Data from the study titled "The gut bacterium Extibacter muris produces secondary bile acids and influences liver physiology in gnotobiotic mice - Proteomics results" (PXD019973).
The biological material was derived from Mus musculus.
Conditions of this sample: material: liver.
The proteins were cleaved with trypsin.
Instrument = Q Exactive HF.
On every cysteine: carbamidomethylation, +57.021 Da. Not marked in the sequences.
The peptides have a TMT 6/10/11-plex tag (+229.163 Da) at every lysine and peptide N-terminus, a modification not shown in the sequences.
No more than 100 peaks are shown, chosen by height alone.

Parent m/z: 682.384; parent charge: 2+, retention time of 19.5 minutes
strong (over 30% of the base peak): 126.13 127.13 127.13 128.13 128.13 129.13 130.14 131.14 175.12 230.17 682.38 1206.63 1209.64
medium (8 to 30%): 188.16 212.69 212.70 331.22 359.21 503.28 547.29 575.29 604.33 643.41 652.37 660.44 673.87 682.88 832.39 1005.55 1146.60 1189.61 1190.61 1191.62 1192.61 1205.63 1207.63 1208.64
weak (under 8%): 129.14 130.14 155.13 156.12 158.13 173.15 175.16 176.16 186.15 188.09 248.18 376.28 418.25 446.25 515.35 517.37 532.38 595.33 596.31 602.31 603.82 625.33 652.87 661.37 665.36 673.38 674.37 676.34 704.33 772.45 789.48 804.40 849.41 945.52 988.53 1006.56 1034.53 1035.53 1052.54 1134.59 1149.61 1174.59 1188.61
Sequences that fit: {"ESEEQKR": "99%"}
Mods: only the fixed ones; Formula: C51[13C]8H100N14[15N]2O20; Theoretical neutral mass: 1362.7509 Da; Bonds covered: 6 of 6; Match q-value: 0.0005; Taxon: Mus musculus; Order taken from the database: none
Peaks accounted for:
- reporter, 126.13
- reporter, 127.13
- reporter, 127.13
- reporter, 128.13
- reporter, 128.13
- reporter, 129.13
- reporter, 129.14
- reporter, 130.14
- reporter, 130.14
- reporter, 131.14
- y(1)+, 175.12
- intact tag, 230.17
- a(1)+, 331.22
- b(1)+, 359.21
- a(2)+, 418.25
- b(2)+, 446.25
- y(6)++, 503.28
- y(2)-NH3+, 515.35
- y(2)+, 532.38
- a(3)+, 547.29
- b(3)+, 575.29
- b(6)++, 595.33
- y(3)-NH3+, 643.41
- y(3)+, 660.44
- parent-H2O++, 673.38
- parent-NH3++, 673.87
- parent-NH3++ iso1, 674.37
- a(4)+, 676.34
- parent++, 682.38
- parent++ iso1, 682.88
- b(4)+, 704.33
- y(4)-NH3+, 772.45
- y(4)+, 789.48
- a(5)+, 804.40
- b(5)+, 832.39
- y(6)-NH3+, 988.53
- y(6)+, 1005.55
- y(6)+ iso1, 1006.56